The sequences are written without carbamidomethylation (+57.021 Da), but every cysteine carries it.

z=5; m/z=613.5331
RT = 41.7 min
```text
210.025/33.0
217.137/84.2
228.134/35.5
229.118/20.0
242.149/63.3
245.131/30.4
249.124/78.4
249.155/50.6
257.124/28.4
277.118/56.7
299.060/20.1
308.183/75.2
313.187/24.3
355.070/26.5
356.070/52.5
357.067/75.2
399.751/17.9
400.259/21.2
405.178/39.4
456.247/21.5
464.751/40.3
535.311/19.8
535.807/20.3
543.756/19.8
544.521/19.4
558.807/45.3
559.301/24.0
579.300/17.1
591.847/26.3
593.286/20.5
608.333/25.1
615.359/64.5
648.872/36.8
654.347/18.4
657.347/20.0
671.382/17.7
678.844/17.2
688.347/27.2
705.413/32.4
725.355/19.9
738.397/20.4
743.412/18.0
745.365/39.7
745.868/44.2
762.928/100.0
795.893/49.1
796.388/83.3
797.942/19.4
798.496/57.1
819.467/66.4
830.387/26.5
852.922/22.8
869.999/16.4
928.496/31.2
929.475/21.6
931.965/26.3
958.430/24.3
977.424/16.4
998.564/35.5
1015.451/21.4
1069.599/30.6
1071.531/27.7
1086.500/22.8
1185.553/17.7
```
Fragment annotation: 798.50 y7, 399.75 y7++, 998.56 y9 +AE, 1069.60 y10 +A, 535.31 y10++, 591.85 y11++ +L, 648.87 y12++ +N, 705.41 y13++ +I, 762.93 y14++ +D, 819.47 y15++ +L, 242.15 b3 +AAV, 313.19 b4 +A, 958.43 b10, 1071.53 b11 +I, 228.13 internal-VAG, 257.12 internal-AGQ, 456.25 internal-QVLD, 535.81 y10++ isotope
Match: AAVAGEDGRMIAGQVLDINLAAEPKVNRGK (confidence 90%)
Modifications: none | Precursor error: -0.1 ppm | Protein: Heterogeneous nuclear ribonucleoproteins C1/C2 (HNRNPC, P07910) | Species: Homo sapiens | Stretches of unproven order: A1-V3, G5-M10, A12-V15, A22-E23, P24-K30

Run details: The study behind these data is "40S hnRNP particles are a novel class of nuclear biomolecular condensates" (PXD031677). organism=Homo sapiens. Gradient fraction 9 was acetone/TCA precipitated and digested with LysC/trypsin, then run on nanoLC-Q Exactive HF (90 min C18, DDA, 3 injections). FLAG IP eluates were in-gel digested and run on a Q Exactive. Digestion of the proteins employed trypsin.